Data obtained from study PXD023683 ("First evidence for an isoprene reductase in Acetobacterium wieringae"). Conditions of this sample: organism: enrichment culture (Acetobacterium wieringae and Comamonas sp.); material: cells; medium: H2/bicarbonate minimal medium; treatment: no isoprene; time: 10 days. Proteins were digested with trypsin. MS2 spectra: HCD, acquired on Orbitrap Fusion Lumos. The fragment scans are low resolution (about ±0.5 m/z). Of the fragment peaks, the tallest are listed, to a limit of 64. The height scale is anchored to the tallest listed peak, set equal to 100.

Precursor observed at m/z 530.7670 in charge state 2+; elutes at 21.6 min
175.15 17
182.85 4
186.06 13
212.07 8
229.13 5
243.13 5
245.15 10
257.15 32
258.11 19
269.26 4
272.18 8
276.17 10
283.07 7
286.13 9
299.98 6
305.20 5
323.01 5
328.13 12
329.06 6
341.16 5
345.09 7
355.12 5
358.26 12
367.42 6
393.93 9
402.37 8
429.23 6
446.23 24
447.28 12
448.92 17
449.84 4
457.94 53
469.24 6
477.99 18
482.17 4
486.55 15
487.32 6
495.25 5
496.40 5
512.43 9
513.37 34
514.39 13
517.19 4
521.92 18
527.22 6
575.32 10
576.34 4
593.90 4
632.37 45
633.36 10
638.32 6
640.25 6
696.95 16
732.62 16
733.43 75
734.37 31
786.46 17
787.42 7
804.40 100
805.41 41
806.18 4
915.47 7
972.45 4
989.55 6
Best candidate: AGQATGEGIEK - 99%
Mods: none
Error: -0.2 ppm
What each peak is:
| m/z | ion |
|---|---|
| 804.40 | y8 |
| 733.43 | y7 |
| 457.94 | y9-H2O²⁺ |
| 632.37 | y6 |
| 805.41 | y8 isotope |
| 257.15 | b3 |
| 734.37 | y7 isotope |
| 446.23 | y4 |
| 521.92 | parent-H2O²⁺ |
| 786.46 | y8-H2O |
| 358.26 | y7-H2O²⁺ |
| 328.13 | b4 |
| 276.17 | y2 |
| 575.32 | y5 |
| 633.36 | y6 isotope |
| 393.93 | y8-H2O²⁺ |
| 915.47 | y9-NH3 |
| 469.24 | b6-NH3 |
| 989.55 | y10 |
| 495.25 | y10²⁺ |
| 229.13 | a3 |
| 576.34 | y5 isotope |
| 972.45 | y10-NH3 |